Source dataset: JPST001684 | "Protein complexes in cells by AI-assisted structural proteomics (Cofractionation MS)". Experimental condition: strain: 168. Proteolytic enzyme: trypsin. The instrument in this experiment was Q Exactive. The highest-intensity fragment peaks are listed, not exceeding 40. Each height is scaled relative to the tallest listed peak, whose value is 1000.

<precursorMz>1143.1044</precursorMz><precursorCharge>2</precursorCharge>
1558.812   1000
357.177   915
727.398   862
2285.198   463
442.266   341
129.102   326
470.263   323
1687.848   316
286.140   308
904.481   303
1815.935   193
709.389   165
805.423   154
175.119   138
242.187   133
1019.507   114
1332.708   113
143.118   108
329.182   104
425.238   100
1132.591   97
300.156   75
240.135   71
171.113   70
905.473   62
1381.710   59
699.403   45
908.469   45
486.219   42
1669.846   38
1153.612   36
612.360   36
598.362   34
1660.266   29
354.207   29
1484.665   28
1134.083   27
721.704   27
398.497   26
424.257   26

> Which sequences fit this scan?
GIDALKEPESLLDVGNSGTTIR 99%

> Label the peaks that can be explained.
143.118	a2
171.113	b2
175.119	y1
242.187	int. LK
286.140	b3
300.156	int. IDA
329.182	a4
357.177	b4
442.266	a5
470.263	b5
598.362	b6
699.403	a7
709.389	b7-H2O
727.398	b7
805.423	y8
904.481	y9
908.469	y17²⁺
1019.507	y10
1132.591	y11
1134.083	parent-H2O²⁺
1153.612	b11
1332.708	y13
1381.710	b13
1558.812	y15
1669.846	y16-H2O
1687.848	y16
1815.935	y17
2285.198	parent

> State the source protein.
3-phosphoshikimate 1-carboxyvinyltransferase (aroA, P20691), residues 74 to 95.

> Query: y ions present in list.
y1, y8, y9, y10, y11, y13, y15, y16 and y17.

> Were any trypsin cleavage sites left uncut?
The peptide has 1, after K6.